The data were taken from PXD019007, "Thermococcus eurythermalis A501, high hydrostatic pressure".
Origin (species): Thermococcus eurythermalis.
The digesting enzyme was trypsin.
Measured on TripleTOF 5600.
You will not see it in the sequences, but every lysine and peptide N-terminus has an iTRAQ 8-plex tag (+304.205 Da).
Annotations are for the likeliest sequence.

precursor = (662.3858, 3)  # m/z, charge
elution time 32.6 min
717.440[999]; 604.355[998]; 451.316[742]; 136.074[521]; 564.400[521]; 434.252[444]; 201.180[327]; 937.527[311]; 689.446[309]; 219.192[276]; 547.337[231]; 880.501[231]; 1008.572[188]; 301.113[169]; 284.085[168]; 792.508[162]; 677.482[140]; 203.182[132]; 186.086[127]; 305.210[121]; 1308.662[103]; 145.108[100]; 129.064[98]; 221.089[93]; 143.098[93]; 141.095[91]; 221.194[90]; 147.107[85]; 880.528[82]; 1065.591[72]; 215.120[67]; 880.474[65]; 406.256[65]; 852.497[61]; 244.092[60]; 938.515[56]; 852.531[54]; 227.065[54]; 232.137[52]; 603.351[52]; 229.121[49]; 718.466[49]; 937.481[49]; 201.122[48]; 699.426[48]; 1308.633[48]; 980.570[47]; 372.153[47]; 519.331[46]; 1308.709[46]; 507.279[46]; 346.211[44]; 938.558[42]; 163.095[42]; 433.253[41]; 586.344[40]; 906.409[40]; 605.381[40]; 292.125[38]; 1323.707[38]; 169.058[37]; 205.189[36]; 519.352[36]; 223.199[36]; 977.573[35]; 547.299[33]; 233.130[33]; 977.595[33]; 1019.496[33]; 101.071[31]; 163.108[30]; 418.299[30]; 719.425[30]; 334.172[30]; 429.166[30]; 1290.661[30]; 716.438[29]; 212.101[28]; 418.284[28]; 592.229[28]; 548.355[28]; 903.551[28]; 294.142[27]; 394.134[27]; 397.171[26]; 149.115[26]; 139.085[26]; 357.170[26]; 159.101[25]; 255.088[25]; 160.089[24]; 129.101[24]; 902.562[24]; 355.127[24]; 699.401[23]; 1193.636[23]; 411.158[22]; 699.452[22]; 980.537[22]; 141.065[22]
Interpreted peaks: 101.071 imm Q, 129.064 int GA, 136.074 imm Y, 186.086 int GQ, 221.089 int YG, 244.092 int QD, 292.125 int YGA, 301.113 int GQD, 305.210 tag ion, 334.172 int GLY, 406.256 a1, 434.252 b1, 451.316 y1, 547.337 b2, 564.400 y2, 586.344 b3-H2O, 604.355 b3, 677.482 y3, 689.446 a4, 699.426 b4-H2O, 717.440 b4, 792.508 y4, 880.501 b5, 902.562 y5-H2O, 903.551 y5-NH3, 937.527 b6, 977.595 y6, 980.570 a7, 1008.572 b7, 1065.591 b8, 1193.636 b9, 1290.661 b10-H2O, 1308.662 b10
Rank 1: ELGLYGAGQDLLK
Estimated probability: 0.99
Molecular formula: C76[13C]14H149N21[15N]2O26 | Monoisotopic mass: 1984.1455 Da | Cleavages seen: 12 of 12 | Source protein: Fructose-1,6-bisphosphate aldolase/phosphatase (fbp, A0A097QRM4)